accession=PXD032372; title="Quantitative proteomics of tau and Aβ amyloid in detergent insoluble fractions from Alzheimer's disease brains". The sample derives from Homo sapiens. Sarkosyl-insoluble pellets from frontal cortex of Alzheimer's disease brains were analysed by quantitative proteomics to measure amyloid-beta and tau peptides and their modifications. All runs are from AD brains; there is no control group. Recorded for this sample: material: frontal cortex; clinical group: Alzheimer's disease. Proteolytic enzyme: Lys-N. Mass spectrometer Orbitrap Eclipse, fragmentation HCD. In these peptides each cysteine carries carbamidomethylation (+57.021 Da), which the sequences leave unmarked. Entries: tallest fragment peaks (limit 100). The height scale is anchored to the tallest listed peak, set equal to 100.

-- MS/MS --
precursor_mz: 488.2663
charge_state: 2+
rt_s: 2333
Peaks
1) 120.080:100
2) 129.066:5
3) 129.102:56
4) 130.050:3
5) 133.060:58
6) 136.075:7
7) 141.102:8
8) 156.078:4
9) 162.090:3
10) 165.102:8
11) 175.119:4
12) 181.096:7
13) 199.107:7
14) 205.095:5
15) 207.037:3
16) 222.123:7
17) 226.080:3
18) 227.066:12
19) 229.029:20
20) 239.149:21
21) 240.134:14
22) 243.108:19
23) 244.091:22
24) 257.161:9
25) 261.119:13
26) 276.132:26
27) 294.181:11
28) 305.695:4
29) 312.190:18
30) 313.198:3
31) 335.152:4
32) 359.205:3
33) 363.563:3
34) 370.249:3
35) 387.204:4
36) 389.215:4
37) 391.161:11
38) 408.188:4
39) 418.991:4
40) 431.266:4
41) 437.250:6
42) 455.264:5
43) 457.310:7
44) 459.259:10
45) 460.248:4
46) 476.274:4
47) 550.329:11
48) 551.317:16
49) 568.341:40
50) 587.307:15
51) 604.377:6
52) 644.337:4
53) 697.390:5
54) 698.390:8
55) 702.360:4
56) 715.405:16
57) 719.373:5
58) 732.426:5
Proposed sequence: KQPTIFQN - almost certain, 99%
Mods: none
Chemical formula: C44H70N12O13
Explained intensity: 66%
Backbone bonds with an ion: 5 of 7
Protein: Small ribosomal subunit protein uS17 (RPS11, P62280)
Position in protein: 12-19
Stretches of unproven order: K1-Q2, P3-T4
Annotation:
- y1, 133.060
- y2, 261.119
- y3, 408.188
- y6, 719.373
- b2, 257.161
- b4, 455.264
- b5, 568.341
- b6, 715.405
- y2-18, 243.108
- y2-17, 244.091
- y3-17, 391.161
- b2-18, 239.149
- b2-17, 240.134
- b4-18, 437.250
- b5-18, 550.329
- b5-17, 551.317
- b6-17, 698.390
- internal PT-18, 181.096
- internal PT, 199.107
- internal FQ, 276.132
- internal PTI-18, 294.181
- internal PTI, 312.190
- internal IFQ, 389.215
- internal PTIF, 459.259
- imm(F), 120.080